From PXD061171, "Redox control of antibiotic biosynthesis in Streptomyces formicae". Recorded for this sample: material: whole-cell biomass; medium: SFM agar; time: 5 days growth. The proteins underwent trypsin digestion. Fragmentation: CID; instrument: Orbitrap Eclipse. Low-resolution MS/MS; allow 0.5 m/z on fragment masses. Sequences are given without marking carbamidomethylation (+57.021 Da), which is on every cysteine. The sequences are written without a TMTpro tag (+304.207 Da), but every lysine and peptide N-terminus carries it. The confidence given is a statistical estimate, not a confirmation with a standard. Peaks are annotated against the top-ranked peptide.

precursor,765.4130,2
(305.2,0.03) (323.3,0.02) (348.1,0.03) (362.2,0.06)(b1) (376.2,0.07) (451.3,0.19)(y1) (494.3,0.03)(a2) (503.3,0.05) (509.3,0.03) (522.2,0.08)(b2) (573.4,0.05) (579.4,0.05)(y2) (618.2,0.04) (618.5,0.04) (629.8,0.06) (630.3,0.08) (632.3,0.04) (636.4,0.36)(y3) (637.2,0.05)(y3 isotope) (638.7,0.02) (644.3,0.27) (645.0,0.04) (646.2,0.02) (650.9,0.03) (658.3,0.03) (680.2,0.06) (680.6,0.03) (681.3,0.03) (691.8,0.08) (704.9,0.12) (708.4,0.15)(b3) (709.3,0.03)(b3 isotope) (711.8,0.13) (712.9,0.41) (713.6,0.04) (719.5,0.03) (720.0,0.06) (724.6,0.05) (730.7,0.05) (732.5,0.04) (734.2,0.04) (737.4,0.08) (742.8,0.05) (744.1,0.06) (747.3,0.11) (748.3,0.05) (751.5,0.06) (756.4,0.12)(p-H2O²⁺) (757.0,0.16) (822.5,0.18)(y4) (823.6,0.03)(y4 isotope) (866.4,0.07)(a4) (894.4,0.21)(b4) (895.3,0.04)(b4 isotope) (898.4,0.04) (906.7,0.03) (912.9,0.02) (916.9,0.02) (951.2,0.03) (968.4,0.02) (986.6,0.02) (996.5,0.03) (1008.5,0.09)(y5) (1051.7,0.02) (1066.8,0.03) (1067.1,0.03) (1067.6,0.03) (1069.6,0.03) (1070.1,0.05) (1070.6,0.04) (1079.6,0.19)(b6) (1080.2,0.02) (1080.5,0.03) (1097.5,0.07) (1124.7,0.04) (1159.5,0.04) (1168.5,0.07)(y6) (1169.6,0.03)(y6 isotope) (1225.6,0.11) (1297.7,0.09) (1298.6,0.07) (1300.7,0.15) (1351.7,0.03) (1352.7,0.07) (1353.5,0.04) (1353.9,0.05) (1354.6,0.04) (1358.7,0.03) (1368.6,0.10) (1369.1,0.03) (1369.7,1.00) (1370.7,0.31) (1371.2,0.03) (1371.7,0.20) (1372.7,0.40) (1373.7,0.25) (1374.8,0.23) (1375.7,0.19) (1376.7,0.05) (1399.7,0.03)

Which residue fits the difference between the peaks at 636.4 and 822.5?
That is a gap of 186.1, so it matches tryptophan (W) (residue mass 186.1).

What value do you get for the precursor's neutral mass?
The expression (m/z − 1.00728) × 2 evaluates to 1528.811 Da.

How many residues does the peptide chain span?
The peptide has 7 residues.

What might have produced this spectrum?
GCWWGQK
Confidence in the match: very high, 99%

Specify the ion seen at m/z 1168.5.
It is y6 at m/z 1168.5: the last 6 residues (CWWGQK), charge 1+.

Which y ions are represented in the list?
y1, y2, y3, y4, y5 and y6.

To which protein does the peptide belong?
B12-binding domain-containing protein (KY5_0358, A0A291Q1K8), residues 270 to 276.